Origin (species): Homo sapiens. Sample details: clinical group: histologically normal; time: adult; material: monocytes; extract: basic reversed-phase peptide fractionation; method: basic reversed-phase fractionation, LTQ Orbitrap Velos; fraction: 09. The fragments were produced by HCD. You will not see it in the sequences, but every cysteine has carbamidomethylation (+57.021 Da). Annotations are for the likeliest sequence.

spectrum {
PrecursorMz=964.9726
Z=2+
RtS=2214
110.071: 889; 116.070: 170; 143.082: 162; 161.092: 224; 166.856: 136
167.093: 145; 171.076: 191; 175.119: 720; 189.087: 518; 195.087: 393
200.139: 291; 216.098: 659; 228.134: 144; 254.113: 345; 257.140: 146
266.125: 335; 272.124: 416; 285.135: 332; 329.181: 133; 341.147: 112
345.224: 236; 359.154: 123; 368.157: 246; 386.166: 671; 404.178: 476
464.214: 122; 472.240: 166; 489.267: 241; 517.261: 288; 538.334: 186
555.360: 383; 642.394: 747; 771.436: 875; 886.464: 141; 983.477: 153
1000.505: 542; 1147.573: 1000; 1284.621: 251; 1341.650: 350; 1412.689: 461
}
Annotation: 110.071 imm(H), 161.092 a_2, 167.093 internal-GH-CO, 171.076 b_2-H2O, 175.119 y_1, 189.087 b_2, 195.087 internal-GH, 200.139 internal-NI-CO, 216.098 internal-TN, 228.134 internal-NI, 257.140 internal-HF-CO, 266.125 internal-AGH, 272.124 b_3-H2O, 285.135 internal-HF, 329.181 internal-TNI, 345.224 y_3, 386.166 b_4-H2O, 404.178 b_4, 489.267 a_5, 517.261 b_5, 538.334 y_5-NH3, 555.360 y_5, 642.394 y_6, 771.436 y_7, 886.464 y_8, 983.477 y_9-NH3, 1000.505 y_9, 1147.573 y_10, 1284.621 y_11, 1341.650 y_12, 1412.689 y_13
Assignment: STTNIAGHFNDESPLGLR, probability 99%
Theoretical neutral mass: 1927.9388 Da
Mass error: -4.2 ppm
Explained intensity: 89%